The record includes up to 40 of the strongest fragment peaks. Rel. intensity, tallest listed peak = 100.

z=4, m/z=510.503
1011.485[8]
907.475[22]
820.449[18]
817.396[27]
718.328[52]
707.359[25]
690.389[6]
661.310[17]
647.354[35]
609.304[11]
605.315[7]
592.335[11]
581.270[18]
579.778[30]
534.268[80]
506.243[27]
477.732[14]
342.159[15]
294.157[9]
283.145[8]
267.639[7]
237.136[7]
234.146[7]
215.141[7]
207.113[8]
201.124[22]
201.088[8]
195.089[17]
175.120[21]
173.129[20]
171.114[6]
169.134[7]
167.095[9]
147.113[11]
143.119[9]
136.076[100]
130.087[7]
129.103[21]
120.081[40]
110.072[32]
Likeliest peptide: YRVDIAYFGHVHNYER (confidence 0.99)
Chemical formula: C94H131N27O25; Explained intensity: 70%; Order taken from the database: Y1-D4, N13-E15
Fragment ions: y1 at 175.120 | y4 at 581.270 | y5 at 718.328 | y6 at 817.396 | y7++ at 477.732 | y8 at 1011.485 | y8++ at 506.243 | y9++ at 579.778 | y10++ at 661.310 | b4 at 534.268 | b4++ at 267.639 | b5 at 647.354 | int(GH-CO) at 167.095 | int(GH) at 195.089 | int(HV) at 237.136 | int(GHV) at 294.157 | int(FGH) at 342.159 | imm H at 110.072 | imm F at 120.081 | imm Y at 136.076
Likely interfering peptide: LSIDSSALSK (2+), giving y1 at 147.113 | b2 at 201.124 | y2 at 234.146 | y6 at 592.335 | y7 at 707.359 | y8 at 820.449 | y9 at 907.475

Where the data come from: Protease: trypsin. The data were collected using HCD fragmentation.